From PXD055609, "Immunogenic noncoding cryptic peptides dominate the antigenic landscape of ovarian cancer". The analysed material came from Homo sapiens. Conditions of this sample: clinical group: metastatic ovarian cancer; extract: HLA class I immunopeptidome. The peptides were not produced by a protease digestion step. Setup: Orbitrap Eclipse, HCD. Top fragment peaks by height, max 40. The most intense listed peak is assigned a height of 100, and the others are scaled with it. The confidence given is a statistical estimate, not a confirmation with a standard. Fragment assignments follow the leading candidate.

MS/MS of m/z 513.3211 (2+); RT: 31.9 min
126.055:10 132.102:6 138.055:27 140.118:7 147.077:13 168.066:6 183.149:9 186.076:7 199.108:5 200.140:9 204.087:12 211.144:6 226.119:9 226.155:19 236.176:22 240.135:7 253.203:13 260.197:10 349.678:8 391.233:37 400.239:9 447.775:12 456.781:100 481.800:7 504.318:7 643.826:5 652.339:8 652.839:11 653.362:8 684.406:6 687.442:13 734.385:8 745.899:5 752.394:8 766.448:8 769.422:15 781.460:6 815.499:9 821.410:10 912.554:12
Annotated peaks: 132.102: y1 +L, 687.442: y6, 815.499: y8 +GA, 912.554: y9 +P, 456.781: y9 2+, 211.144: b2 +LP, 781.460: b8, 391.233: b8 2+, 447.775: b9 2+ +L, 183.149: a2, 504.318: p-H2O 2+, 200.140: int. AK, 226.119: int. PGA
Matches:
- LPGAKKDALL (prob. 50%)
- LPQKVAEKL (prob. 35%)
- none of these (prob. 15%)
Neutral mass: 1024.628 Da